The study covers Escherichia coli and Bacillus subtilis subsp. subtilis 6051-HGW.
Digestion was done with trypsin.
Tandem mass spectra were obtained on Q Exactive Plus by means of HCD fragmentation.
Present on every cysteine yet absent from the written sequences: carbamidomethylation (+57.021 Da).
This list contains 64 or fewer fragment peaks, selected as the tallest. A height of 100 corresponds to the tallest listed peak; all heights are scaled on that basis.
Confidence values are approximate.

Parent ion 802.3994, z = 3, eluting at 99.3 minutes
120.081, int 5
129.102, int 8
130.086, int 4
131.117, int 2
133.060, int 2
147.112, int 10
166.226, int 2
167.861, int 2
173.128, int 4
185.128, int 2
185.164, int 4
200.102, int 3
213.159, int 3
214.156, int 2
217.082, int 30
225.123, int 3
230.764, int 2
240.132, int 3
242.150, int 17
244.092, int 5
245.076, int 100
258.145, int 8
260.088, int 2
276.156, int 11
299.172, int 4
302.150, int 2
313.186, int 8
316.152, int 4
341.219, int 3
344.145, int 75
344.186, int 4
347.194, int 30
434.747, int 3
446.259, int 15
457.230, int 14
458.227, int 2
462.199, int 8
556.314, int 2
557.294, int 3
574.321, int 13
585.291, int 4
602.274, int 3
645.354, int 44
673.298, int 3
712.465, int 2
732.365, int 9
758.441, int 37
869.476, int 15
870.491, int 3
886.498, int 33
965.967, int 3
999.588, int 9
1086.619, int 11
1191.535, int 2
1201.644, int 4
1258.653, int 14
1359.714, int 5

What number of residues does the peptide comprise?
It contains 22 residues.

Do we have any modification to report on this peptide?
No modification to report.

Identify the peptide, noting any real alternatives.
DEVIQFADQTGDSLQLAQVAEK
Certainty: almost certain
Alternative assignments: none found

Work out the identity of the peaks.
- Imm-F, 120.081
- y1-H2O, 129.102
- y1-NH3, 130.086
- y1, 147.112
- int. LA, 185.128
- int. VI-CO, 185.164
- int. AQ, 200.102
- int. VI, 213.159
- int. IQ-CO, 214.156
- a2, 217.082
- int. IQ, 242.150
- int. DQ, 244.092
- b2, 245.076
- y2-H2O, 258.145
- int. GDS, 260.088
- y2, 276.156
- int. AQV, 299.172
- int. QLA, 313.186
- a3, 316.152
- int. VIQ, 341.219
- b3, 344.145
- y3, 347.194
- y8-H2O^2, 434.747
- y4, 446.259
- b4, 457.230
- int. QFAD, 462.199
- y5-H2O, 556.314
- y5-NH3, 557.294
- y5, 574.321
- b5, 585.291
- y6, 645.354
- b6, 732.365
- y7, 758.441
- y8-NH3, 869.476
- y8, 886.498
- y18-H2O^2, 965.967
- y9, 999.588
- y10, 1086.619
- y11, 1201.644
- y12, 1258.653
- y13, 1359.714

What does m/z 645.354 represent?
m/z: 645.354 | Ion: y6 | Description: the last 6 residues (AQVAEK), charge 1+

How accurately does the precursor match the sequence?
From the calculated m/z, 802.3992, an error of +0.2 ppm follows.

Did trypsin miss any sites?
No.

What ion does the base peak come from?
The peak at m/z 245.076 is b2: the first 2 residues (DE), charge 1+.